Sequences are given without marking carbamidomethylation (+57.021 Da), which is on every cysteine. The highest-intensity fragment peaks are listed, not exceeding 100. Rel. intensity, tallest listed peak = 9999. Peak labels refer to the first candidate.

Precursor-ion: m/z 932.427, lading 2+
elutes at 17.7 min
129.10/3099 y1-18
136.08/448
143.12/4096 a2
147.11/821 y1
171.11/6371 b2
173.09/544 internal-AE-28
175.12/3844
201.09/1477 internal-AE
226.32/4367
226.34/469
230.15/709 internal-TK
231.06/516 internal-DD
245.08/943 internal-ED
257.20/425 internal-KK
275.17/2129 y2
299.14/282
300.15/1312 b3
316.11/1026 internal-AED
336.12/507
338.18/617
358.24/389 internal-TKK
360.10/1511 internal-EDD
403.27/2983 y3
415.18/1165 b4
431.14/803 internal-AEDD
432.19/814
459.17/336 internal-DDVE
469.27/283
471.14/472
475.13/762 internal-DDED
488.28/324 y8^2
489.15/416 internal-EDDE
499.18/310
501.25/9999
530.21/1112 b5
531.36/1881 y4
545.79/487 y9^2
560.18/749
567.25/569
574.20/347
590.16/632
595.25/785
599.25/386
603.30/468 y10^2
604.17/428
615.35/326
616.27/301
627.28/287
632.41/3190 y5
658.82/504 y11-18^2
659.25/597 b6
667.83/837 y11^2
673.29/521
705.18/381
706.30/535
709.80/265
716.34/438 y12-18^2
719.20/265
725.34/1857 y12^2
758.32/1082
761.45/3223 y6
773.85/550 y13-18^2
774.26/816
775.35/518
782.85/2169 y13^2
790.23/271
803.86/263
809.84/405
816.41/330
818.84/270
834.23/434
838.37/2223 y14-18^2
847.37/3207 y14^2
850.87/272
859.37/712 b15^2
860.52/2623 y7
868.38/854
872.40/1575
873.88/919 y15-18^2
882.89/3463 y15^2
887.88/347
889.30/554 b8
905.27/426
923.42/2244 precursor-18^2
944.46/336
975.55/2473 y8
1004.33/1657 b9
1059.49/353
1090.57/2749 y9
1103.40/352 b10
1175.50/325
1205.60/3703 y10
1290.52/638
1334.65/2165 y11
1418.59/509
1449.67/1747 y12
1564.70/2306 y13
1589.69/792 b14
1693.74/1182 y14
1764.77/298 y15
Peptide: VAEDDEDDDVETKKQK (near certain, 99%)
Modifications: none
Calculated monoisotopic mass: 1862.8381 Da
Matched intensity: 68%
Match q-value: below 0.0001
Precursor neutral mass: 1862.839 Da
Order not fixed by the main ion series: none

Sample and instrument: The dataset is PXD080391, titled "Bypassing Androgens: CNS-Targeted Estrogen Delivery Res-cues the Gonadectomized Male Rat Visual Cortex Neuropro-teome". Organism: Rattus norvegicus. Sample details: strain: Brown Norway; material: visual cortex; treatment: orchiectomy. Protease for the digest: trypsin. The peptides were measured on Orbitrap Exploris 480.